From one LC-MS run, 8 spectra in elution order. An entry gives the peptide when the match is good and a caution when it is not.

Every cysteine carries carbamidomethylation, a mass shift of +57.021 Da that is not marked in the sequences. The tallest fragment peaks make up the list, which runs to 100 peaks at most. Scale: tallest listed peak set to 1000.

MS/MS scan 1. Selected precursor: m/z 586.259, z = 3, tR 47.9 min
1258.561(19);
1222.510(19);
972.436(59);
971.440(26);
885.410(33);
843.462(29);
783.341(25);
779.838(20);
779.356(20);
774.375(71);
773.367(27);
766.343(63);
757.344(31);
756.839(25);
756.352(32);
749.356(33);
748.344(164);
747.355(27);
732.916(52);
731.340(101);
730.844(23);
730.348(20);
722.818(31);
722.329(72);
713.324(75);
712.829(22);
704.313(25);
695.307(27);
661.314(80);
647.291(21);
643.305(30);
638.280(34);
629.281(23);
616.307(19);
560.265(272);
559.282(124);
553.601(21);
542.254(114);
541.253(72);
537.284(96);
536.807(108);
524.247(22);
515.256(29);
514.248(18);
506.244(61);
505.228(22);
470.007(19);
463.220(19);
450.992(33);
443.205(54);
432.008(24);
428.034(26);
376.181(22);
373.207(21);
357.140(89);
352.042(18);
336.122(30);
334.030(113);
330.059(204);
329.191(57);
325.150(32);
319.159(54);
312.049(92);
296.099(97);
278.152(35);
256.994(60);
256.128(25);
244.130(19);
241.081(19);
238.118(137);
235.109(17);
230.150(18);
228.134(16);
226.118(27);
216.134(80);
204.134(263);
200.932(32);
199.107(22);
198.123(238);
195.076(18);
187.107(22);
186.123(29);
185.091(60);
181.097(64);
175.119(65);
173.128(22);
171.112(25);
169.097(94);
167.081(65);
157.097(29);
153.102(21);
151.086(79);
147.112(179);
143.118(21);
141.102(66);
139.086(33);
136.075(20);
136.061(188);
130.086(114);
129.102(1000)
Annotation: y1-H2O (129.102), y6 (560.265), y2 (204.134), b2-H3PO4 (198.123), y1 (147.112), y8 (748.344), internal PAS-H2O (238.118), y6-H2O (542.254), y1-NH3 (130.086), b2 (296.099), internal PSGN[+0.9840] (357.140), y7 (661.314), y15-H2O++ (722.329), b8-H3PO4 (774.375), y10 (972.436), y3 (319.159), y9++ (443.205), y13-H2O++ (638.280), y9 (885.410), b16-H3PO4++ isotope (757.344), y15-NH3++ (722.818), y7-H2O (643.305), y2-H2O (186.123), internal PAS (256.128), b16-H3PO4++ (756.839), y2-NH3 (187.107), y4 (376.181), precursor-H3PO4+++ (553.601), y13++ (647.291)
Matches:
1. KS[+79.9663]PASSFSHSTPSGN[+0.9840]GK [good]
Molecular formula: C70H110N21O30P | Observed mass: 1755.755 Da

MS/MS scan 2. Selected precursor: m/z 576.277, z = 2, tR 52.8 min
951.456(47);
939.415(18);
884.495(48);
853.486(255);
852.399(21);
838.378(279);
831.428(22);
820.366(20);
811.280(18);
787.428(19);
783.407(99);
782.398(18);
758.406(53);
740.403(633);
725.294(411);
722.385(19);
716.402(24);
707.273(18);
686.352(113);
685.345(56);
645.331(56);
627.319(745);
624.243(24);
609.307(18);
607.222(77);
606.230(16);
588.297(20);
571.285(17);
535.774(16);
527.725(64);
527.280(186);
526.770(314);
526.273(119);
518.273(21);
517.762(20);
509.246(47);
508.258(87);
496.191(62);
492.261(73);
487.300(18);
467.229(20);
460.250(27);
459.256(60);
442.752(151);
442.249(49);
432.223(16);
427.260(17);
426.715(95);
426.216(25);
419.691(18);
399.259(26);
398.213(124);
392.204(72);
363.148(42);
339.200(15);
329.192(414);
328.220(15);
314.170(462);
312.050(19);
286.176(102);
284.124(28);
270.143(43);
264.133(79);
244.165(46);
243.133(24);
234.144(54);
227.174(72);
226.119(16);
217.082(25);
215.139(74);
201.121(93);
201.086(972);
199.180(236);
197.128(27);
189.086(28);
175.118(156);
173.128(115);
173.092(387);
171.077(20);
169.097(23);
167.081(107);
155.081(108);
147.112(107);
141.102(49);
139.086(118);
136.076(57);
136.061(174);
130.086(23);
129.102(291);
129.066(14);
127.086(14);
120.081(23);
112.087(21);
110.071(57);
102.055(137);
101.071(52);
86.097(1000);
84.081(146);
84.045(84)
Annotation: imm(L/I) (86.097), b2 (201.086), y6-H3PO4 (627.319), y7-H3PO4 (740.403), b3 (314.170), y3 (329.192), y6 (725.294), a2 (173.092), y7 (838.378), y8-H3PO4 (853.486), internal II-CO (199.180), precursor-H3PO4++ (527.280), y1 (175.118), imm(E) (102.055), y4-H3PO4 (398.213), y5-H3PO4 (526.273), internal PG (155.081), a3 (286.176), imm(E-H2O) (84.045), y5-NH3 (607.222), internal IT (215.139), internal II (227.174), y4 (496.191), imm(Q) (101.071), y8 (951.456), y6++ (363.148), internal IT-H2O (197.128), a4 (399.259), internal EI (243.133), y5 (624.243), imm(R-NH3) (112.087), y8-H2O++ (467.229), y7-H2O (820.366), y7++ (419.691), b4 (427.260), y5-H2O (606.230), internal IIT (328.220), internal PG-CO (127.086)
Matches:
1. AEIITQS[+79.9663]PGR [firm]
Molecular formula: C45H79N14O19P | Observed mass: 1150.539 Da

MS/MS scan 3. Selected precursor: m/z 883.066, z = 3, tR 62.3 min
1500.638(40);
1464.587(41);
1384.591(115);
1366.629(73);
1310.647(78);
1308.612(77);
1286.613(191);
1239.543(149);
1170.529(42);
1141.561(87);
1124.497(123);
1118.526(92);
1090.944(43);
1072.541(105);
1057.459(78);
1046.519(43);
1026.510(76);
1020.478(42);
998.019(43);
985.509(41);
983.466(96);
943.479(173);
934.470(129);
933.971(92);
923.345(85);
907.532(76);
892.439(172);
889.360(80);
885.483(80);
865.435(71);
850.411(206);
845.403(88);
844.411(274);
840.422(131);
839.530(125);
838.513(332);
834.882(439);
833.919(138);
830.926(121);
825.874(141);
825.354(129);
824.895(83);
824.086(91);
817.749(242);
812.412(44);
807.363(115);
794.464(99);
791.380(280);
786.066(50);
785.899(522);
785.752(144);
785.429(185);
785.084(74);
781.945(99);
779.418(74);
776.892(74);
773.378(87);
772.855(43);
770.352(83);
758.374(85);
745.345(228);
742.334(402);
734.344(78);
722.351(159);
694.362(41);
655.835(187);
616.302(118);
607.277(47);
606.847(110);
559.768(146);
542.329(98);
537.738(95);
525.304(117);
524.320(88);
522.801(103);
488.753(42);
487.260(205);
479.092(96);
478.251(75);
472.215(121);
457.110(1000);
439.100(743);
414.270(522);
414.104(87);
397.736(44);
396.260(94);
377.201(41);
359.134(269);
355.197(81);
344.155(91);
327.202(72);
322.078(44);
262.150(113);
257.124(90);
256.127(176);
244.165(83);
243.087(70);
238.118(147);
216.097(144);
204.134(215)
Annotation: y4 (414.270), y8 (838.513), b7-H3PO4 (791.380), y2 (204.134), precursor-H3PO4+++ (850.411), y12++ (655.835), b6 (722.351), b11-H3PO4 (1239.543), b2 (216.097), y16-H3PO4++ (830.926), b4 (472.215), y5-NH3 (525.304), y12-H3PO4++ (606.847), b10-H3PO4 (1072.541), y10-H3PO4++ (522.801), y5 (542.329), y4-H2O (396.260), b3 (344.155), b7 (889.360), y12 (1310.647), y9-H3PO4 (907.532), y6-NH3++ (327.202), b14-H3PO4++ (772.855), b10 (1170.529), a6 (694.362)
Matches:
1. SQQQLHS[+79.9663]PALS[+79.9663]PAHS[+79.9663]PAKQPLGK [firm]
Molecular formula: C105H174N33O41P3 | Observed mass: 2646.176 Da

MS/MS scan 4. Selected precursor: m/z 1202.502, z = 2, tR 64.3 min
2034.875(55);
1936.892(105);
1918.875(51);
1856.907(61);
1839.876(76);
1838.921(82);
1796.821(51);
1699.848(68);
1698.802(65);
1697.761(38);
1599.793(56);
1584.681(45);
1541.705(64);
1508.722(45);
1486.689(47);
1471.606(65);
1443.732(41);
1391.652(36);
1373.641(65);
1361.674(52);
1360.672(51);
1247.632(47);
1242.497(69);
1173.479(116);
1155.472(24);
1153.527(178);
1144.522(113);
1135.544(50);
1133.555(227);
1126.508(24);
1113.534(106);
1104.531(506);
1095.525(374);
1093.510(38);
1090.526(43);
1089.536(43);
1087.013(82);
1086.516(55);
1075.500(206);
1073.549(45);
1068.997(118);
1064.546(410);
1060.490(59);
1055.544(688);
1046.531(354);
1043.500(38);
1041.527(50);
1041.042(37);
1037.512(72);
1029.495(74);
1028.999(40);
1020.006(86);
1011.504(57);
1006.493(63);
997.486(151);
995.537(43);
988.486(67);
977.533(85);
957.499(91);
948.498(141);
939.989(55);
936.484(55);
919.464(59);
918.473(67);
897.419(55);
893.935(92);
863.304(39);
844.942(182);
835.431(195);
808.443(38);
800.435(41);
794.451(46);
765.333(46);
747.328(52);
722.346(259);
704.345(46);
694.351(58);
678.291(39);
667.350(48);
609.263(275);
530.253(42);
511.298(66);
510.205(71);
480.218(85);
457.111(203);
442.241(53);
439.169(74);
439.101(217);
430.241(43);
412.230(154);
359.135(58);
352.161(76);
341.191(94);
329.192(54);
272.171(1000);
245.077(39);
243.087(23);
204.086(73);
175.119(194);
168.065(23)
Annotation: y2 (272.171), b10 (1064.546), b10-H2O (1046.531), b6 (609.263), b7 (722.346), b11-H3PO4 (1133.555), y10-H3PO4 (1075.500), b8 (835.431), y1 (175.119), precursor-H3PO4++ (1153.527), y4-H3PO4 (412.230), y10 (1173.479), y3-H3PO4 (341.191), b5 (480.218), b3 (352.161), y3 (439.169), y4 (510.205), y11-H3PO4 (1242.497), b9-H2O (918.473), y5-H3PO4 (511.298), y13-H3PO4 (1471.606), b14 (1541.705), a7 (694.351), b19-H3PO4 (2034.875), b9 (936.484), b17-H3PO4 (1796.821), y7-H3PO4 (765.333), y14-H3PO4 (1584.681), b14-H3PO4 (1443.732), y6-H3PO4 (678.291), y7 (863.304), b16-H3PO4 (1697.761), y10-H2O (1155.472)
Matches:
1. VDHGAEIITQS[+79.9663]PGRSS[+79.9663]VAS[+79.9663]PR [tentative]
2. VDHGAEIITQS[+79.9663]PGRS[+79.9663]SVAS[+79.9663]PR [speculative]
Positional isomers that this scan does not fully resolve.
Observed mass: 2402.989 Da

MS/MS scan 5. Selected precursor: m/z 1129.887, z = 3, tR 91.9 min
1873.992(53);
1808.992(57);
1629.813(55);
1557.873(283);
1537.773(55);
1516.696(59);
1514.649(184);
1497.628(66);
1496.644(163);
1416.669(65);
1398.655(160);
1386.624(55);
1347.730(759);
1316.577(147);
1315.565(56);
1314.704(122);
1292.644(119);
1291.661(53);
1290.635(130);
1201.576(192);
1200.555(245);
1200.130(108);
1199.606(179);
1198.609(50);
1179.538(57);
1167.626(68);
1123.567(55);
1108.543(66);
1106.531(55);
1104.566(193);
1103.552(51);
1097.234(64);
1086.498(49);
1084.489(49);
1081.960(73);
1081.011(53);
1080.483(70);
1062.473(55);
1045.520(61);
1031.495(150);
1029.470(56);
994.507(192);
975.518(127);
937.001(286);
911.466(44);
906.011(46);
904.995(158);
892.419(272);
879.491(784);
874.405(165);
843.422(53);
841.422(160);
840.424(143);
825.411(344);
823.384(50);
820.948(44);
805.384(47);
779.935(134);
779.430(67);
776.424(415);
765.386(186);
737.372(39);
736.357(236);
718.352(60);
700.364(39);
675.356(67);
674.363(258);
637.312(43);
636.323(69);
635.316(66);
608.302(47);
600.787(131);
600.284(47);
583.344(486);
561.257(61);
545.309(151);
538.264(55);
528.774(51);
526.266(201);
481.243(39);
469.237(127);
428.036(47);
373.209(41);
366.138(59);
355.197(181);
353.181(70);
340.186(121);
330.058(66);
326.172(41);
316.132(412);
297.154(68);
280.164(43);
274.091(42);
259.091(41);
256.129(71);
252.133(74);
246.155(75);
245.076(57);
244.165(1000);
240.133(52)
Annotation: y2 (244.165), y8 (879.491), y12 (1347.730), y5 (583.344), internal PAM[+15.9949] (316.132), y17++ (937.001), y14 (1557.873), b10-H3PO4 (892.419), y12++ (674.363), b8 (736.357), internal PAM[+15.9949]PL (526.266), y9 (994.507), b15 (1514.649), y3-H2O (355.197), b15-H2O (1496.644), y17-CH4SO++ (904.995), b13 isotope (1316.577), y14++ isotope (779.935), internal PQKD (469.237), internal PLE (340.186), internal PGP (252.133), b3 (256.129), b4 (353.181), internal AQP (297.154), y14++ (779.430), b15-NH3 (1497.628), b15-H3PO4 (1416.669), b8-H2O (718.352), y17-CH4SO (1808.992), b13 (1315.565), precursor-H2O+++ (1123.567), b9 (823.384), b7 (608.302), b9-H2O (805.384), internal PID (326.172), y3 (373.209)
Matches:
1. TPGPPSAQSS[+79.9663]PIDAQPAM[+15.9949]PLPQKDPAQPLEPK isolated at M+1 [fair]
2. TPGPPSAQSS[+79.9663]PIDAQP[+15.9949]AMPLPQKDPAQPLEPK isolated at M+1 [speculative]
3. TPGPPSAQS[+79.9663]SPIDAQPAM[+15.9949]PLPQKDPAQPLEPK isolated at M+1 [speculative]
Positional isomers that this scan does not fully resolve.
Observed mass: 3386.639 Da (M+1 peak)

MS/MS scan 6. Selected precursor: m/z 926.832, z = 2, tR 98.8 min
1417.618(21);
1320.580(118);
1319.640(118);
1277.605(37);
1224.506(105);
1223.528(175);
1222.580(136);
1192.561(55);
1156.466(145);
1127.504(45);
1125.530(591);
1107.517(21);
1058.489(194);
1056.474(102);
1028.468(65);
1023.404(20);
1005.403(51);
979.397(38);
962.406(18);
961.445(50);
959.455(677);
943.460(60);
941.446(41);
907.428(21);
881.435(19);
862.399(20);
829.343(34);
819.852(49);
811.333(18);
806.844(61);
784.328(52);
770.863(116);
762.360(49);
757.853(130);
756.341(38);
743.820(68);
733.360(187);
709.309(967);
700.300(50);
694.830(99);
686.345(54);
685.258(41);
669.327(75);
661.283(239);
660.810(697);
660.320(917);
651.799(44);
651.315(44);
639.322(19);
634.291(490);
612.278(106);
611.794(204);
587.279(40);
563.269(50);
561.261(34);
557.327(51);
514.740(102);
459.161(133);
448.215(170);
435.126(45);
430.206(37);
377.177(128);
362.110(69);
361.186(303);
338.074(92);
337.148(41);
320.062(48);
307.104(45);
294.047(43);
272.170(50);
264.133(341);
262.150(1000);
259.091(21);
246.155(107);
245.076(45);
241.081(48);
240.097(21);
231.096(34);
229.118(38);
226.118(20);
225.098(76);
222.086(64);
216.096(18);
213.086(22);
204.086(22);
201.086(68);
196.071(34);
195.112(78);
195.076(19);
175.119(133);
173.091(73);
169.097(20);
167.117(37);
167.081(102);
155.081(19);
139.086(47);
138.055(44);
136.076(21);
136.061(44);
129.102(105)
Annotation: y2 (262.150), y12++ (709.309), y12-H3PO4++ (660.320), y8 (959.455), y10-H3PO4 (1125.530), y5 (634.291), y11-H3PO4++ (611.794), y6 (733.360), y4 (448.215), y11-H3PO4 (1222.580), y1 (175.119), internal S[+79.9663]PPP (459.161), y3 (377.177), y12-H3PO4 (1319.640), y9-H3PO4++ (514.740), b3-H3PO4 (338.074), internal PP (195.112), internal S[+79.9663]PP (362.110), y13-H3PO4++ (743.820), y9-H3PO4 (1028.468), y10-H3PO4++ (563.269), y12-H2O++ (700.300), b4-H3PO4 (435.126), internal PPPS[+79.9663]PE (685.258), y8-H2O (941.446), internal EV (229.118), y4-H2O (430.206), internal PP-CO (167.117), y12 (1417.618), y7 (862.399)
Matches:
1. S[+79.9663]TS[+79.9663]PPPS[+79.9663]PEVWADSR [fair]
2. ST[+79.9663]S[+79.9663]PPPS[+79.9663]PEVWADSR [speculative]
Positional isomers that this scan does not fully resolve.
Observed mass: 1851.649 Da

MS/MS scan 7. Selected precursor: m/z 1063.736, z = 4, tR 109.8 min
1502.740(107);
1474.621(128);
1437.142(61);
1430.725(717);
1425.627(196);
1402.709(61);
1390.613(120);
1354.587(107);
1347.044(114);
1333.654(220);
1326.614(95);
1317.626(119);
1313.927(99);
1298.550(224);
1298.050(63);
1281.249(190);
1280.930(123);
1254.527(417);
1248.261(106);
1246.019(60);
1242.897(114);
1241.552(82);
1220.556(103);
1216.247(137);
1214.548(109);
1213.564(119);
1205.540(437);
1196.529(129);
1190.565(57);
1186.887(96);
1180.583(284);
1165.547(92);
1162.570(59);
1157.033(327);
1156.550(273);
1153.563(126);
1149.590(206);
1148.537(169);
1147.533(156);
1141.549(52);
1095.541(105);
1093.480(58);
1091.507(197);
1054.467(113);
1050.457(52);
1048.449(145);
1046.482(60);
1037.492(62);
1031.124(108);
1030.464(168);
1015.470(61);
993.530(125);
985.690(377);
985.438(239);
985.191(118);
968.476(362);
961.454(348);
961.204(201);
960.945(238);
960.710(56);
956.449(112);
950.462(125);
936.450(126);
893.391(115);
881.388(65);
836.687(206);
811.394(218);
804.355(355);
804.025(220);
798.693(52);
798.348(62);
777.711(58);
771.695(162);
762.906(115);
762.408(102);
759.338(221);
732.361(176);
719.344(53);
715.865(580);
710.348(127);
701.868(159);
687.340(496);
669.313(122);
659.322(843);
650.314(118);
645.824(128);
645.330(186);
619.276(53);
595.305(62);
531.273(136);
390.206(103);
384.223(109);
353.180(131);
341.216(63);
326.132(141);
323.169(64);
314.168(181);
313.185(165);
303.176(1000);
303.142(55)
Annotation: y2 (303.176), y6 (687.340), y22-H3PO4++ (1205.540), y22++ (1254.527), y37++++ 2nd isotope (985.690), y9 (968.476), y37++++ isotope (985.438), y13++ (759.338), y22+++ (836.687), b3 (314.168), internal APPS (353.180), y13-H3PO4++ (710.348), y9-H2O (950.462), internal PPQPTE (650.314), y37++++ (985.191), internal PPQ (323.169), b6 (595.305), y10-H3PO4 (1037.492), y22-NH3++ (1246.019)
Matches:
1. LEAPPSPSLGSGLGTEHLPPQPTESSS[+79.9663]PERS[+79.9663]PPSPATDQR isolated at M+1 [speculative]
2. LEAPPSPSLGSGLGTEHLPPQPTESSS[+79.9663]PERSPPS[+79.9663]PATDQR isolated at M+1 [speculative]
3. LEAPPSPSLGSGLGTEHLPPQPTES[+79.9663]SSPERS[+79.9663]PPSPATDQR isolated at M+1 [speculative]
4. LEAPPSPSLGSGLGTEHLPPQPTESS[+79.9663]SPERS[+79.9663]PPSPATDQR isolated at M+1 [speculative]
Positional isomers that this scan does not fully resolve.
Observed mass: 4250.915 Da (M+1 peak)

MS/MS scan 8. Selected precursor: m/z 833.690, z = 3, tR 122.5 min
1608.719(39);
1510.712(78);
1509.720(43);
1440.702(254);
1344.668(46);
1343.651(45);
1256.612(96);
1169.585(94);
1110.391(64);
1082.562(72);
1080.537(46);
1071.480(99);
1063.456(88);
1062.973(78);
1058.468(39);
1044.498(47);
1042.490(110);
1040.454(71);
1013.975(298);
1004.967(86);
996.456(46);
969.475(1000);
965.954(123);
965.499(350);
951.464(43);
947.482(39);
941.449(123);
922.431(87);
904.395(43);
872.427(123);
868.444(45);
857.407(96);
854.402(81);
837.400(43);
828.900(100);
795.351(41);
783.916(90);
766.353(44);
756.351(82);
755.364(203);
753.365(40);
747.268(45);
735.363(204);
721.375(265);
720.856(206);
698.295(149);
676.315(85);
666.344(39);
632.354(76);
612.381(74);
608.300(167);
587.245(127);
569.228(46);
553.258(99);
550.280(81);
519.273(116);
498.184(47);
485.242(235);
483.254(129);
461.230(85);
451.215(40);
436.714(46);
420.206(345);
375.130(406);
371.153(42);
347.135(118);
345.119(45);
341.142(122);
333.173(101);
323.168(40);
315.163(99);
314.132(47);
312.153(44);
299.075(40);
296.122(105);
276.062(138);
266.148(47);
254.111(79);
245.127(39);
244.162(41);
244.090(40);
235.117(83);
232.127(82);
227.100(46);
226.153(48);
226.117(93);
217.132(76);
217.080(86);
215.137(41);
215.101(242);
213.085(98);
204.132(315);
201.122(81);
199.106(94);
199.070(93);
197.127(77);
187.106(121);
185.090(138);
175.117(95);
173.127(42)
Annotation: y8 (965.499), y2 (204.132), y6 (721.375), y5 (608.300), b7-H3PO4 (698.295), y8++ (483.254), y2-NH3 (187.106), y3 (333.173), y3-H2O (315.163), b2 (199.106), y4 (461.230), y7 (868.444), b8-H3PO4 (795.351), y8-H2O (947.482)
Matches:
1. TPTEEGT[+79.9663]PTS[+79.9663]EQNPFLFQEGK isolated at M+2 [tentative]
2. TPTEEGT[+79.9663]PT[+79.9663]SEQNPFLFQEGK isolated at M+2 [speculative]
3. TPT[+79.9663]EEGTPTS[+79.9663]EQNPFLFQEGK isolated at M+2 [speculative]
Positional isomers that this scan does not fully resolve.
Observed mass: 2498.048 Da (M+2 peak)

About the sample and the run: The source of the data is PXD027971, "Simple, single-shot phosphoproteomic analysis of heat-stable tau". The study's record names Macaca mulatta and Rattus norvegicus. Sample details: material: dorsolateral prefrontal cortex; time: 25.3 years of age; age group: aged; extract: heat-stable fraction, TiO2 phosphopeptide enrichment. Digestion was done with trypsin. Data were collected on Q Exactive.